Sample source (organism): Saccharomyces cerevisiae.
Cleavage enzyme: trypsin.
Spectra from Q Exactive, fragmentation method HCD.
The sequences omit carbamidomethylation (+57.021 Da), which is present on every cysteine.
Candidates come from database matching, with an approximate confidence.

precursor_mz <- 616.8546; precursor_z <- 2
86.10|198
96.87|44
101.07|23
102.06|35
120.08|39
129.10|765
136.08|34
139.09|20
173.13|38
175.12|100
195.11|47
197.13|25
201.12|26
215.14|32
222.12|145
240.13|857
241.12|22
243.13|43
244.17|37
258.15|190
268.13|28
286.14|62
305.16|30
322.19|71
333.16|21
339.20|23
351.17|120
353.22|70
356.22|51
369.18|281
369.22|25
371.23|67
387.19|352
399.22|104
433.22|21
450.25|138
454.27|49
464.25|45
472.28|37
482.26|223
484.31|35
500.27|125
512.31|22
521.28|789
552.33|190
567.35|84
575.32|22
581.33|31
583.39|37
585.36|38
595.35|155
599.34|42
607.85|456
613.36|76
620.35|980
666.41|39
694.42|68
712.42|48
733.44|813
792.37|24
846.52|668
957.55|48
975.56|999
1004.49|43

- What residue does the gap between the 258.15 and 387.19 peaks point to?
  The distance between the peaks is 129.04, which fits the residue mass of glutamate (E), 129.04.

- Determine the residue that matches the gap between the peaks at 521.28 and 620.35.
  The two peaks differ by 99.07; this matches valine (V), residue mass 99.07.

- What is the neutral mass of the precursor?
  Applying (m/z − 1.00728) × 2 yields 1231.695 Da.

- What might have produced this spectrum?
  EKELLVAQFR
Estimated probability: 99%
Also possible: none in contention

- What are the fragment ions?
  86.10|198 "imm. L/I"
96.87|44 "?"
101.07|23 "imm. Q"
102.06|35 "a1"
120.08|39 "imm. F"
129.10|765 "?"
136.08|34 "?"
139.09|20 "?"
173.13|38 "?"
175.12|100 "y1"
195.11|47 "?"
197.13|25 "?"
201.12|26 "?"
215.14|32 "EL-CO internal"
222.12|145 "?"
240.13|857 "b2-H2O"
241.12|22 "b2-NH3"
243.13|43 "EL internal"
244.17|37 "?"
258.15|190 "b2"
268.13|28 "?"
286.14|62 "?"
305.16|30 "y2-NH3"
322.19|71 "y2"
333.16|21 "?"
339.20|23 "?"
351.17|120 "?"
353.22|70 "KEL-H2O internal"
356.22|51 "ELL internal"
369.18|281 "b3-H2O"
369.22|25 "?"
371.23|67 "KEL internal"
387.19|352 "b3"
399.22|104 "?"
433.22|21 "y3-NH3"
450.25|138 "y3"
454.27|49 "?"
464.25|45 "?"
472.28|37 "a4"
482.26|223 "b4-H2O"
484.31|35 "KELL internal"
500.27|125 "b4"
512.31|22 "?"
521.28|789 "y4"
552.33|190 "y9++"
567.35|84 "?"
575.32|22 "?"
581.33|31 "?"
583.39|37 "?"
585.36|38 "a5"
595.35|155 "b5-H2O"
599.34|42 "?"
607.85|456 "prec-H2O++"
613.36|76 "b5"
620.35|980 "y5"
666.41|39 "?"
694.42|68 "b6-H2O"
712.42|48 "b6"
733.44|813 "y6"
792.37|24 "?"
846.52|668 "y7"
957.55|48 "y8-H2O"
975.56|999 "y8"
1004.49|43 "?"